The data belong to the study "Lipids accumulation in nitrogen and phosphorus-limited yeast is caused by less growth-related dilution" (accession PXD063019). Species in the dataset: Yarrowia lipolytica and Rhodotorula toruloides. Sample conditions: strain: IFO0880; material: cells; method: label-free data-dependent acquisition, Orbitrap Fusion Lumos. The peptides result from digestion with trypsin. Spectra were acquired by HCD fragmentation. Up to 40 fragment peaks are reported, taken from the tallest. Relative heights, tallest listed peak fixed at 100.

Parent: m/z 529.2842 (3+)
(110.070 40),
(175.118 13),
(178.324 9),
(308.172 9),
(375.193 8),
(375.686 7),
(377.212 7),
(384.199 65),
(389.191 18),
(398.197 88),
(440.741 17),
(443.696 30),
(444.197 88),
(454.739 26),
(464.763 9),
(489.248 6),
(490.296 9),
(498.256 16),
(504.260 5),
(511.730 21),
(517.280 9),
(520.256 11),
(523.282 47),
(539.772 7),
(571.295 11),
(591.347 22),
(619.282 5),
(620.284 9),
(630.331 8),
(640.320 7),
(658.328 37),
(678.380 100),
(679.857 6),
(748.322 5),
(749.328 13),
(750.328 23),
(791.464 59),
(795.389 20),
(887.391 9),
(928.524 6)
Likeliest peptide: ARSQQSHLSTITTR
Match probability: 99%
Elemental formula: C64H112N24O23; Error: -1.5 ppm; Matched intensity: 62%; Bonds covered: 9 of 13; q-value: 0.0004; Measured neutral mass: 1584.831 Da
Fragment matches:
y1 +R	175.118
y3 +TT	377.212
y4 +I	490.296
y5 +T	591.347
y6 +S	678.380
y7 +L	791.464
y8 +H	928.524
y8 2+	464.763
y12 2+	679.857
b5	571.295
b6 +S	658.328
b7 +H	795.389
b7 2+	398.197
b8 2+ +L	454.739
b9 2+ +S	498.256
b6-H2O	640.320
b7-H2O 2+	389.191
b9-H2O 2+	489.248
b10-H2O 2+	539.772
a6	630.331
prec-H2O 3+	523.282
H immonium	110.070